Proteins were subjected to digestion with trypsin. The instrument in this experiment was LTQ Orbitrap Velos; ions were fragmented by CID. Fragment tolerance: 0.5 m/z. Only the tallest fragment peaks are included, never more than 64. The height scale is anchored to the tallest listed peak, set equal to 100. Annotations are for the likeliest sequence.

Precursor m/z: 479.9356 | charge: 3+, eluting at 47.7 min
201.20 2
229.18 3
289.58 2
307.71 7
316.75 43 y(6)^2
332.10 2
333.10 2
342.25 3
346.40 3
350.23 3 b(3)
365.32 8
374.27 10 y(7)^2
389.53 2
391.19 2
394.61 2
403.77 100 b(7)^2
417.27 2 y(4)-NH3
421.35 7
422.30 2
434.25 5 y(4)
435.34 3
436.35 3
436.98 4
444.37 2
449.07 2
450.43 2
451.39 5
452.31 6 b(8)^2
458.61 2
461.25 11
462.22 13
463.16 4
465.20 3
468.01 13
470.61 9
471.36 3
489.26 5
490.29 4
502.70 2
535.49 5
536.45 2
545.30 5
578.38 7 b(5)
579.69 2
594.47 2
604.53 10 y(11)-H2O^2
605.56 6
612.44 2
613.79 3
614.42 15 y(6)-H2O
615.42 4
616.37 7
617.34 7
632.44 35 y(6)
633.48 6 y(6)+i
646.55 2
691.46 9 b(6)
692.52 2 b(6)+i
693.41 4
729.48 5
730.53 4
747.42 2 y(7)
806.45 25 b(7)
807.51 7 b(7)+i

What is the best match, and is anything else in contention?
IVHIDIDPTSISK
Probability: 0.99

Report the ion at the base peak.
That's b(7)^2 at m/z 403.77, in other words the first 7 residues (IVHIDID), charge 2+.

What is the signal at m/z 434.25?
m/z 434.25 represents y(4), namely the last 4 residues (SISK), charge 1+.